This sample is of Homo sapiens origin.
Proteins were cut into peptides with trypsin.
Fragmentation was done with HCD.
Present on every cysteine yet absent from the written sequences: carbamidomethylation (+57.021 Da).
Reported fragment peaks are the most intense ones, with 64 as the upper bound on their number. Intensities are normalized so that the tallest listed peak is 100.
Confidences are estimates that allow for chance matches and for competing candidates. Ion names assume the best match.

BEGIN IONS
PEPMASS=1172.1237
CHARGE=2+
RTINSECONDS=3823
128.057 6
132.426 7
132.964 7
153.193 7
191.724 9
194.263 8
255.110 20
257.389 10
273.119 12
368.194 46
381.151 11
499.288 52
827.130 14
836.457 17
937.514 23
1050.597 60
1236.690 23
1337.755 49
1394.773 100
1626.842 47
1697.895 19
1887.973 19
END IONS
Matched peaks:
255.11,b3-H2O
273.12,b3
368.19,b4-H2O
499.29,b5
836.46,y7
937.51,y8
1050.60,y9
1236.69,y11
1337.76,y12
1394.77,y13
1626.84,y15
1697.90,y16
Possible identities:
* NASLLFATMGTSVLTTGYLLNR - high, 90%
Modified residues: none; Chemical formula: C104H171N27O32S; Calculated monoisotopic mass: 2342.2304 Da; Cleavages seen: 10 of 21; From protein: Creatine kinase S-type, mitochondrial (CKMT2, P17540); Location: 13-34; Residues the ladder does not order: N1-S3, T8-M9, S12-V13, T16-R22